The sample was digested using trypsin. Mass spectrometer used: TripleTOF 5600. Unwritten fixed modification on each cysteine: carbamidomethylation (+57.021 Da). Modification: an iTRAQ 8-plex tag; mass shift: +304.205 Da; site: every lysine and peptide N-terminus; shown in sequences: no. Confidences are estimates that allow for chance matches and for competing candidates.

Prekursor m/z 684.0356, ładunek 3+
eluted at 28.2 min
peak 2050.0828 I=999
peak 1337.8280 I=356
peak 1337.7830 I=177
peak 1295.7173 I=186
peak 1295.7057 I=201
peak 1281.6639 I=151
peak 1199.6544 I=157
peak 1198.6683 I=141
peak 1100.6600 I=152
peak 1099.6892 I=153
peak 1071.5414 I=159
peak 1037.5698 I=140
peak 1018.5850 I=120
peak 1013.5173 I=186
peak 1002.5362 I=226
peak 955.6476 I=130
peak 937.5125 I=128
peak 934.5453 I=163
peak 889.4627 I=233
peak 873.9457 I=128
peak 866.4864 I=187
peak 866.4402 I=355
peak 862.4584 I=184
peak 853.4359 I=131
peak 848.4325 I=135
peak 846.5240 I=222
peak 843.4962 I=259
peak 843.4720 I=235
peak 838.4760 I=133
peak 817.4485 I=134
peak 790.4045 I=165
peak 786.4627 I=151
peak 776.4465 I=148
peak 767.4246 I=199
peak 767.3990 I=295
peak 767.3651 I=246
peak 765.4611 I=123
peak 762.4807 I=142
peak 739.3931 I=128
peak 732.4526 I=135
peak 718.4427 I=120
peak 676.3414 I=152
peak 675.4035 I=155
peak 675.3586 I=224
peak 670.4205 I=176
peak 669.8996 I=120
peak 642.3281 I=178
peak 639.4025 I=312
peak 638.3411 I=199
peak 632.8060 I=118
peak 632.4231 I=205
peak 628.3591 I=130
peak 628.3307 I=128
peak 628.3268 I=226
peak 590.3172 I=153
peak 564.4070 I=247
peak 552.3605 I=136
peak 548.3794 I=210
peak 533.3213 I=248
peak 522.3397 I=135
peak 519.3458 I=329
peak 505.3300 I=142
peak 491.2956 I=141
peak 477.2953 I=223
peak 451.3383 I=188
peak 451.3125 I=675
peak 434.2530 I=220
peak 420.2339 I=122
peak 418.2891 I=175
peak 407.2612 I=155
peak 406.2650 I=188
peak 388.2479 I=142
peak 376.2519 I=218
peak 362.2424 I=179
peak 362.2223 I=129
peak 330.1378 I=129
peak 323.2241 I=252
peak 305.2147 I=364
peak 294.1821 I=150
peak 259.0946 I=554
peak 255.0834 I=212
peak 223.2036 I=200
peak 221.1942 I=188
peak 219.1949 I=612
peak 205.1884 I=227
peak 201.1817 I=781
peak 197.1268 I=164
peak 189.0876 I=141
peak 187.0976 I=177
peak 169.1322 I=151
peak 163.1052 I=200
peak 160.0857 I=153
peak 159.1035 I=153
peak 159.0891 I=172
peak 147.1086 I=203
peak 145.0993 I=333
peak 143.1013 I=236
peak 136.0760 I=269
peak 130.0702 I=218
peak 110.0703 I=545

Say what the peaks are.
451.3125 -> y1; 552.3605 -> y2; 639.4025 -> y3; 786.4627 -> y4; 843.4962 -> y5; 1037.5698 -> y7; 638.3411 -> b3; 767.3990 -> b4; 866.4402 -> b5; 1013.5173 -> b6; 632.8060 -> b9^2; 491.2956 -> b2-H2O; 848.4325 -> b5-H2O; 739.3931 -> a4; 2050.0828 -> precursor; 110.0703 -> imm H

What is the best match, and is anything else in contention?
GFEEVFGHGFSTK (confident)

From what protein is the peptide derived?
Uncharacterized protein (Ahy_A10g046936, A0A445B100), residues 117 to 129.

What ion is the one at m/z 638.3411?
m/z 638.3411, ion b3, the first 3 residues (GFE), charge 1+.

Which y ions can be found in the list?
y1, y2, y3, y4, y5 and y7.

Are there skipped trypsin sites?
There are none.